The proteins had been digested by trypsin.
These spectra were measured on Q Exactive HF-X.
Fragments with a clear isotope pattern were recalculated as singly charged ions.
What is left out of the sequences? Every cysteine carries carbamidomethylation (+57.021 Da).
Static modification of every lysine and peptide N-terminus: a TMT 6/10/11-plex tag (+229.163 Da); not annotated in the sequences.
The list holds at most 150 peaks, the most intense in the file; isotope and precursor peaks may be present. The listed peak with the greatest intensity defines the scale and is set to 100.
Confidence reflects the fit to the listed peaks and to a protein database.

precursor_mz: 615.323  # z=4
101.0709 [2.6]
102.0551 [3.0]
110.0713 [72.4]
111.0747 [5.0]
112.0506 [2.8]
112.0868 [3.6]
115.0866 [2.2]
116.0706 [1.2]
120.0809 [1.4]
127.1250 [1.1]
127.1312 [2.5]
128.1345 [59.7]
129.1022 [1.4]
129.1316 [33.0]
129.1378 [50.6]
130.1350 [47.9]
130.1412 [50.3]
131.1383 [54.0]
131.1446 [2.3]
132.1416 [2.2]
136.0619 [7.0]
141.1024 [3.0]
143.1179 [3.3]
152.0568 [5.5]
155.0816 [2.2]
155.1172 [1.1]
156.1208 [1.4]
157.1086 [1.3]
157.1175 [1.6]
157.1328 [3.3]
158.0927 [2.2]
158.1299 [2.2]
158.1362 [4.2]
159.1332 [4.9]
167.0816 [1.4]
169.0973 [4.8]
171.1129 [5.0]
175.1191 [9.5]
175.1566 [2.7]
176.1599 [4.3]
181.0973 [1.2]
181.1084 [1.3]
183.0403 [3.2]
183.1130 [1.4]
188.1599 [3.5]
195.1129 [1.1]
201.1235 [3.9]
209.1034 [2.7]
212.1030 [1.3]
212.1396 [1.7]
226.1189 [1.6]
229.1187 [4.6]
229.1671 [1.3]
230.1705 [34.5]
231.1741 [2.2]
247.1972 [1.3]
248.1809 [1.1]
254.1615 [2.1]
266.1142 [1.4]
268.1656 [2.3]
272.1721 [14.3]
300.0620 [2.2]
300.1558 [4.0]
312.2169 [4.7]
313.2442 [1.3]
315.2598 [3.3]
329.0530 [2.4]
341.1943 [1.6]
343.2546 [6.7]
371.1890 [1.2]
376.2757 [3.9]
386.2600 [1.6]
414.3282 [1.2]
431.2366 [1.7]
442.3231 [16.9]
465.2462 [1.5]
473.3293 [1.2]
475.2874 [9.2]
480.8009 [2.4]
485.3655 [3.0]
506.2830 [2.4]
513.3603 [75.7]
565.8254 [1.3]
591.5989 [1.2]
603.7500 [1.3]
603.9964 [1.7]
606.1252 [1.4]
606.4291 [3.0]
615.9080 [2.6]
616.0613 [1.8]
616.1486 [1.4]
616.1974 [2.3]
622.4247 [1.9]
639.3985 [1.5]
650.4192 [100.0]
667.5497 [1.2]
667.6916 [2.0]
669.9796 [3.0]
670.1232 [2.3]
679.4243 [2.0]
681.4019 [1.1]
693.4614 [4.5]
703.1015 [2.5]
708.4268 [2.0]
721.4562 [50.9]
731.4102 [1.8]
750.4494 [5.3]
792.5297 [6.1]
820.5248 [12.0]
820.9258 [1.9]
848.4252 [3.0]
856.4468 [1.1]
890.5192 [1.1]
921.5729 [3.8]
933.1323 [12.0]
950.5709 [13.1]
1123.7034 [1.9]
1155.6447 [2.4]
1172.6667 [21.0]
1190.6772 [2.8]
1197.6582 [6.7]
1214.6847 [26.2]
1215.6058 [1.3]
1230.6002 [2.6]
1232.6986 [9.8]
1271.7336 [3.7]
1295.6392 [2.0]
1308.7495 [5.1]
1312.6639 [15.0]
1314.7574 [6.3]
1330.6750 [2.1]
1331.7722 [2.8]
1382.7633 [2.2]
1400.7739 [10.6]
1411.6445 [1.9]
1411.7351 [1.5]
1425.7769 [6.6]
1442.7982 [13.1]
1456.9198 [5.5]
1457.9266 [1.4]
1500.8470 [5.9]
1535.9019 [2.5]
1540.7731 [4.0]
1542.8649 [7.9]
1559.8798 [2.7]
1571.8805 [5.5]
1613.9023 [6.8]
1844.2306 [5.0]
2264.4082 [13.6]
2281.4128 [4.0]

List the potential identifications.
#1 IVAHAVEVPAVQS[Phospho]PRRS[Phospho]PR, probability 99%

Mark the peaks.
y1 at 175.1191, y2 at 272.1721, y6 at 848.4252, b1 at 343.2546, b2 at 442.3231, b3 at 513.3603, b4 at 650.4192, b5 at 721.4562, b6 at 820.5248, b7++ at 475.2874, y1-H2O at 157.1086, y1-NH3 at 158.0927, y2-H2O at 254.1615, y3-H3PO4 at 341.1943, y6-H3PO4 at 750.4494, y10-H3PO4 at 1215.6058, y11-H3PO4 at 1312.6639, y12-H3PO4 at 1411.7351, y13-H3PO4 at 1540.7731, a1 at 315.2598, a2 at 414.3282, a3 at 485.3655, a4 at 622.4247, a5 at 693.4614, a6 at 792.5297, int(PA-CO) at 141.1024, int(VA-CO) at 143.1179, int(PA) at 169.0973, int(VA) at 171.1129, int(AH-CO) at 181.1084, int(VE-CO) at 201.1235, int(AH) at 209.1034, int(VE) at 229.1187, int(VPA) at 268.1656, int(AVE) at 300.1558, imm Q at 101.0709, imm E at 102.0551, imm H at 110.0713, imm R-NH3 at 112.0868, cleaved tag at 230.1705, tag reporter at 127.1250, tag reporter at 127.1312, tag reporter at 128.1345, tag reporter at 129.1316, tag reporter at 129.1378, tag reporter at 130.1350, tag reporter at 130.1412, tag reporter at 131.1383, tag reporter at 131.1446, imm H isotope at 111.0747, tag reporter isotope at 132.1416, cleaved tag isotope at 231.1741

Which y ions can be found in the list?
y1, y2 and y6.

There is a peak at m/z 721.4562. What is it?
The peak at m/z 721.4562 comes from b5, that is, the first 5 residues (IVAHA), charge 1+.

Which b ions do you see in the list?
b1, b2, b3, b4, b5, b6 and b7.